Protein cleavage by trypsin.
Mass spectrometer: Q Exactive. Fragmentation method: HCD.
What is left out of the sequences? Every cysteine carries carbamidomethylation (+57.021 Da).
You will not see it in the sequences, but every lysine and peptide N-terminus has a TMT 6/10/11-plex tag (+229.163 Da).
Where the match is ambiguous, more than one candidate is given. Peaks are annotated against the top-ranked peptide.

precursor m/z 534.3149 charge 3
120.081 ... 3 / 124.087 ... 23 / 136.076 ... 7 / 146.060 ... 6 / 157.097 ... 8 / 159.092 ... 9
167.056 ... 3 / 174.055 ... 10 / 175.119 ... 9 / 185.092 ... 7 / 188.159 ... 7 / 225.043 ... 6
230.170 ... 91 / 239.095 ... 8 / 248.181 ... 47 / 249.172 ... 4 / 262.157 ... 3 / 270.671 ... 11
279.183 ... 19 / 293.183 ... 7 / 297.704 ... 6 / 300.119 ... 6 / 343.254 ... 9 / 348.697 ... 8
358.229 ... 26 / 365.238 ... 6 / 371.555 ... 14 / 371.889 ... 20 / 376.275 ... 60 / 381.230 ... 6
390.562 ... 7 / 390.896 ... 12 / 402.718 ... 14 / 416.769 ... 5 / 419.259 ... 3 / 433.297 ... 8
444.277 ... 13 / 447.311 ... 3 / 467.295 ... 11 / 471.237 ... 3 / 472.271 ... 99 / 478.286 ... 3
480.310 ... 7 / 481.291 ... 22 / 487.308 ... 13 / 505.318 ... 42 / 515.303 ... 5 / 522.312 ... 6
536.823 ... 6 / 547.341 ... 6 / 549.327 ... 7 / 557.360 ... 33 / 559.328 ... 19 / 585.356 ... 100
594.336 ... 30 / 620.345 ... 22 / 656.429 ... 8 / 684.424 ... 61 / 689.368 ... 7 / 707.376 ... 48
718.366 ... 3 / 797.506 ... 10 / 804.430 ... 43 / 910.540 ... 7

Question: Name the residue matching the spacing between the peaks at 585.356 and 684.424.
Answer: The distance between the peaks is 99.068, which fits the residue mass of valine (V), 99.068.

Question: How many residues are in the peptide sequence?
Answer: Its length is 10 residues.

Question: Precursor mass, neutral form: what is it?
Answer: 1599.923 Da; that is (m/z − 1.00728) times 3.

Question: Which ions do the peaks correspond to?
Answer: 376.275 [y1]; 505.318 [y2]; 620.345 [y3]; 707.376 [y4]; 804.430 [y5]; 402.718 [y5^2]; 358.229 [b1]; 472.271 [b2]; 585.356 [b3]; 684.424 [b4]; 797.506 [b5]; 487.308 [y2-H2O]; 689.368 [y4-H2O]; 444.277 [a2]; 557.360 [a3]; 656.429 [a4]; 157.097 [internal PS-CO]; 185.092 [internal PS]; 300.119 [internal PSD]; 230.170 [intact tag]

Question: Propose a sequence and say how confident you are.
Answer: QNIVLPSDEK
How sure: 0.99